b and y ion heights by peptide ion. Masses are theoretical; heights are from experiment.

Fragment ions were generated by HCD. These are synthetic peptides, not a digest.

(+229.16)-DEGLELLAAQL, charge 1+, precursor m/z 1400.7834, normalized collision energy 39
345.197 290 b1
474.240 230 b2
531.261 370 b3
644.345 400 b4
773.388 999 b5
886.472 410 b6
999.556 160 b7
1070.593 60 b8
1141.630 10 b9

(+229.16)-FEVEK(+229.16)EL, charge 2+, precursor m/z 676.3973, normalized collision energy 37
132.102 20 y1
377.239 569 b1
506.281 999 b2
546.329 440 b5++
605.350 430 b3
610.850 649 b6++
618.402 519 y3
734.392 490 b4
747.445 350 y4
846.513 370 y5
975.556 390 y6

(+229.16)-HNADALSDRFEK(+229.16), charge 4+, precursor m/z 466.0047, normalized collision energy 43
184.118 230 b1++
241.140 669 b2++
276.658 150 b3++
334.172 280 b4++
367.229 999 b1
369.690 30 b5++
376.276 210 y1
404.748 270 y4++
462.261 40 y5++
481.272 260 b2
505.318 140 y2
505.777 360 y6++
552.309 40 b3
562.319 170 y7++
597.838 190 y8++
652.387 170 y3
655.351 100 y9++
667.336 140 b4
690.870 20 y10++
738.373 30 b5

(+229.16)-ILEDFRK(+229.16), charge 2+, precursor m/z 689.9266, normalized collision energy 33
343.254 290 b1
376.276 340 y1
397.740 70 y4++
456.338 100 b2
462.261 10 y5++
502.292 50 b6++
518.803 40 y6++
532.377 30 y2
585.381 120 b3
679.445 999 y3
700.408 939 b4
794.472 70 y4
847.476 30 b5
923.515 40 y5
1003.577 90 b6
1036.599 140 y6

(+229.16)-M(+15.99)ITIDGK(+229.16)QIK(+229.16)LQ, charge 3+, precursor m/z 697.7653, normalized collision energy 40
147.076 40 y1
260.160 20 y2
377.206 160 b1
490.290 30 b2
591.337 20 b3
608.413 30 y6++
617.418 230 y3
636.924 999 y7++
681.397 20 b8++
694.437 70 y8++
730.502 120 y4
750.979 210 y9++
801.503 130 y10++
819.448 50 b5
858.045 110 y11++
858.561 160 y5
1233.728 20 b7
1272.840 30 y7
1387.867 30 y8

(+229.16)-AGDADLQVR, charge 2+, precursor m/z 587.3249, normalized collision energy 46
175.119 460 y1
274.187 70 y2
301.207 90 b1
358.229 40 b2
402.246 40 y3
473.256 370 b3
515.330 509 y4
544.293 140 b4
630.357 20 y5
659.320 999 b5
701.394 180 y6
772.404 100 b6
816.421 10 y7
873.442 40 y8
900.462 40 b7

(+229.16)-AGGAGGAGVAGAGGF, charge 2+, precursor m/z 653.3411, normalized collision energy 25
166.086 400 y1
223.108 254 y2
280.129 436 y3
301.207 18 b1
351.166 182 y4
408.188 509 y5
415.250 18 b3
479.225 582 y6
486.287 91 b4
543.309 55 b5
578.293 36 y7
600.330 91 b6
635.315 73 y8
671.367 309 b7
728.389 763 b8
820.395 18 y11
827.457 999 b9
898.494 799 b10
955.516 236 b11
1026.553 345 b12
1083.574 73 b13
1140.596 36 b14

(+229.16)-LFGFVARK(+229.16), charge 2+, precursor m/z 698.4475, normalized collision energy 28
343.254 929 b1
376.276 999 y1
453.790 30 y6++
490.323 140 b2
510.813 40 b7++
527.324 30 y7++
532.377 20 y2
547.344 90 b3
603.414 60 y3
694.413 170 b4
702.482 40 y4
793.481 120 b5
849.551 40 y5
864.518 90 b6
1053.641 480 y7